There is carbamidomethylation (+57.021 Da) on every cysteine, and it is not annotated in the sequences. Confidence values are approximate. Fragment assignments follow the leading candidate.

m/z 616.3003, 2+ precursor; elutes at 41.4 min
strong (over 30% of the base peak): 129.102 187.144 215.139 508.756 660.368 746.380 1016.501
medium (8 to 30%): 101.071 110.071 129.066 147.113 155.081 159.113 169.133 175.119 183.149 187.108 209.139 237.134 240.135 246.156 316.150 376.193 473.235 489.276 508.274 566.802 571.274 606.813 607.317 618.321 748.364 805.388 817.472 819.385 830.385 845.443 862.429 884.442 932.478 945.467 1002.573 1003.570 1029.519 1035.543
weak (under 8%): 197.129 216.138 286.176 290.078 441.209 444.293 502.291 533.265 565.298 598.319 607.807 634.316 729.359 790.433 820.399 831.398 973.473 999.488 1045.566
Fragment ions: 175.119: y1, 376.193: y3, 489.276: y4, 618.321: y5, 746.380: y6, 845.443: y7, 932.478: y8, 129.066: b2, 101.071: a2
Shortlist:
1) GAGNSVQEISNR, probability 90%
Mods: none
Elemental formula: C48H82N18O20
Precursor error: -7.5 ppm
Bonds covered: 8 of 11
Measured neutral mass: 1230.586 Da

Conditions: The protease used was trypsin. Measured on Orbitrap Exploris 480 (HCD).